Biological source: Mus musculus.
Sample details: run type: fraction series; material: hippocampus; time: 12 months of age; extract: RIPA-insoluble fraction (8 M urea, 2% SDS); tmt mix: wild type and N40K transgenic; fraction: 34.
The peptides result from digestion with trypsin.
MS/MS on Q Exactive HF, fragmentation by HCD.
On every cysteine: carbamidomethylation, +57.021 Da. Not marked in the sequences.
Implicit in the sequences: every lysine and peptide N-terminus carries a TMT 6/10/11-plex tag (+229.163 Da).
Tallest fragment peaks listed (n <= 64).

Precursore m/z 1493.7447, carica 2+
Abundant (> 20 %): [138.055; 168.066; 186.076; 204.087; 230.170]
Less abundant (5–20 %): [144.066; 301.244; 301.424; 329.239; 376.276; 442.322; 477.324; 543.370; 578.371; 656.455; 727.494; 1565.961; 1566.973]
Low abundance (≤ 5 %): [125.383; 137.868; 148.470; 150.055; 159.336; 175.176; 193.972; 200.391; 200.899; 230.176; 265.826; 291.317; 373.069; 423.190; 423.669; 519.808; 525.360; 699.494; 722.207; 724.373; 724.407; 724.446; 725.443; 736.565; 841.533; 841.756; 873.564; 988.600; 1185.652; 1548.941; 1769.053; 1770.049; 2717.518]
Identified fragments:
- y1 +K, 376.276
- y2 +T, 477.324
- y3 +T, 578.371
- y4 +F, 725.443
- b1 +V, 329.239
- b2 +L, 442.322
- b3 +T, 543.370
- b4 +L, 656.455
- b5 +A, 727.494
- b6 +N, 841.533
- b7 +F, 988.600
- b3-H2O, 525.360
- a1, 301.244
- a5, 699.494
- ox HexNAc fragment, 138.055
- ox HexNAc fragment, 144.066
- ox HexNAc-2H2O, 168.066
- ox HexNAc-H2O, 186.076
- ox HexNAc, 204.087
- Y0, 1565.961
- Y1, 1769.053
- tag ion, 230.170
- Y0 isotope, 1566.973
- Y1 isotope, 1770.049
Assignment: VLTLAN[Glycan:HexNAc3Hex5]FTTK with an M+1 precursor (confidence 90%)
PTMs: an N-glycan of composition HexNAc3Hex5 on N6 | Formula: C121[13C]8H215N17[15N]2O59 | Monoisotopic mass: 2984.4617 Da | Backbone bonds with an ion: 9 of 9 | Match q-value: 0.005 | Species: Mus musculus | Observed mass: 2985.475 Da (M+1 peak) | Residues the ladder does not order: none